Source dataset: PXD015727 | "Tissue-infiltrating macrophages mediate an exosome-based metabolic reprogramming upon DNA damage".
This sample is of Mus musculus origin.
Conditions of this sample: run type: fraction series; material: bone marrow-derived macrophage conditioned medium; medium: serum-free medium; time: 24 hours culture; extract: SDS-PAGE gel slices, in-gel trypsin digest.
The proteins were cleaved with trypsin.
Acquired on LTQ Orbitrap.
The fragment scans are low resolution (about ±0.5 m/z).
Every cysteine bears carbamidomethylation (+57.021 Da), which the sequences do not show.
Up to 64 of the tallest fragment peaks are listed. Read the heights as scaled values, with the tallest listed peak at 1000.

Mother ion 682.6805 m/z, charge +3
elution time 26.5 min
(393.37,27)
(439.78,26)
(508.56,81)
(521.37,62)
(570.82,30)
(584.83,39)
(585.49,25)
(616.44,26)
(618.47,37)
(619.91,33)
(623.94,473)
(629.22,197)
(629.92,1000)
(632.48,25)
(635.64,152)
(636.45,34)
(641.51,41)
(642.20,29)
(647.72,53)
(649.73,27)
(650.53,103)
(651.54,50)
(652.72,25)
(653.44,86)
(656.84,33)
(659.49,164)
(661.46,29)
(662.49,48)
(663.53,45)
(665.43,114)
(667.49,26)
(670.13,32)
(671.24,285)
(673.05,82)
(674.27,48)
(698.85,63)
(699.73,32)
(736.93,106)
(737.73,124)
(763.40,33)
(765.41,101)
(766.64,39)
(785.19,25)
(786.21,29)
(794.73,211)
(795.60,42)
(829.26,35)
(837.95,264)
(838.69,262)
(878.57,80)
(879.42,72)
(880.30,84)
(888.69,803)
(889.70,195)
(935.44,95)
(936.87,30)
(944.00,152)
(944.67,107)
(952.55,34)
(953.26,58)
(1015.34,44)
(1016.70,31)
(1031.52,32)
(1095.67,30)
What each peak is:
y3	393.37
y4	521.37
y5	650.53
y6	765.41
y7	878.57
y8²⁺	508.56
y10²⁺	629.22
y12²⁺	736.93
y13²⁺	794.73
y14²⁺	837.95
y15²⁺	888.69
y16²⁺	952.55
y16³⁺	635.64
b7	661.46
b10	1031.52
b11²⁺	584.83
b12²⁺	641.51
b14²⁺	763.40
y5 13C	651.54
Putative peptide: AAQTSDSEKIHLDEKAFR [very high, 99%]
Mods: none; Precursor mass error: +0.9 ppm; Intensity explained: 36%; Cleavages seen: 13 of 17; Protein's organism: Mus musculus; Order not shown by the fragments: K9-I10, A16-R18